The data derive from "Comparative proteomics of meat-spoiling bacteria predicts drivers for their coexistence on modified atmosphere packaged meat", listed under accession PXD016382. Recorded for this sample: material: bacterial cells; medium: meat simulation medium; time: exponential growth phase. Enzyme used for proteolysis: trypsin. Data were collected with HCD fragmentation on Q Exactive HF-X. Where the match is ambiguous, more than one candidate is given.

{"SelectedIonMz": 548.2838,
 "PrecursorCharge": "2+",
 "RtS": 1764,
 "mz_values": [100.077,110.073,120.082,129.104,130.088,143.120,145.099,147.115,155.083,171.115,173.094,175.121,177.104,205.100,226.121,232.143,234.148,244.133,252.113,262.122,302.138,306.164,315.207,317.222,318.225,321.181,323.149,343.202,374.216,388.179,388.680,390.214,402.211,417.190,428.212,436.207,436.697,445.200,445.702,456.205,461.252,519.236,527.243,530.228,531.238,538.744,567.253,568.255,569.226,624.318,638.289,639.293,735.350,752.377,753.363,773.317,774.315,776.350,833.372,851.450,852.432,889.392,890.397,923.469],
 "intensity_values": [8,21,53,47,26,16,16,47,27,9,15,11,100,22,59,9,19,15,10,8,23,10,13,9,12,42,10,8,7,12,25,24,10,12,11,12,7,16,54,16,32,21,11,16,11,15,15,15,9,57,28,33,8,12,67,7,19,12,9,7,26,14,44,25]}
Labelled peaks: [(175.121, "y1"), (232.143, "y2"), (390.214, "y4"), (461.252, "y5"), (624.318, "y6"), (753.363, "y7"), (852.432, "y8"), (923.469, "y9"), (173.094, "b2"), (244.133, "b3"), (343.202, "b4"), (735.350, "y7-18"), (155.083, "b2-18"), (226.121, "b3-18"), (145.099, "a2"), (315.207, "a4")]
Candidate: ATAVQ[Deamidated]YAGTGR
Confidence: 99%
Elemental formula: C46H74N14O17; Mass error: +15.9 ppm; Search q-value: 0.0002; Organism: Leuconostoc gelidum; Observed mass: 1094.553 Da; Residues whose order the peaks leave open: A1-T2, G8-T9